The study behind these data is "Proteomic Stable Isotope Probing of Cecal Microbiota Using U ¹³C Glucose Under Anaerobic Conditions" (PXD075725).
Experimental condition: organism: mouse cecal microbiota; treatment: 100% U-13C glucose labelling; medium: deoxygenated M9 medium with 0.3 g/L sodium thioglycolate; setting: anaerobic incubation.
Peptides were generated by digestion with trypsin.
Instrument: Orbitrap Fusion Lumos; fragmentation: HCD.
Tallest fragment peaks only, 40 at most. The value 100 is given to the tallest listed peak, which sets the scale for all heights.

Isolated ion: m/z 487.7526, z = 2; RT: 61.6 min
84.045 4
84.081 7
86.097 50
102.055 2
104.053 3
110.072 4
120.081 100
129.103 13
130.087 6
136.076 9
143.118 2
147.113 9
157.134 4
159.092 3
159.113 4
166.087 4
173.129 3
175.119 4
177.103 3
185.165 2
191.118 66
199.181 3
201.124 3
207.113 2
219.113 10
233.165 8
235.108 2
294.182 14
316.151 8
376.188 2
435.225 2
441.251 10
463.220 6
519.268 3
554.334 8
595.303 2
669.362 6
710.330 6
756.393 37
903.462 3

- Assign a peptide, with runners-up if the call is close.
  AFSDIFFK - 99%

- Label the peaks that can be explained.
  y1 at 147.11 | y2 at 294.18 | y3 at 441.25 | y4 at 554.33 | y5 at 669.36 | y6 at 756.39 | y7 at 903.46 | b2 at 219.11 | y1-H2O at 129.10 | y1-NH3 at 130.09 | a2 at 191.12 | int(FS-CO) at 207.11 | int(FS) at 235.11 | int(SDI) at 316.15 | int(DIF) at 376.19 | int(FSDI) at 463.22 | immonium K-NH3 at 84.08 | immonium L/I at 86.10 | immonium F at 120.08

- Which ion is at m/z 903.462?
  It is y7 at m/z 903.462: the last 7 residues (FSDIFFK), charge 1+.

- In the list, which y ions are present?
  y1, y2, y3, y4, y5, y6 and y7.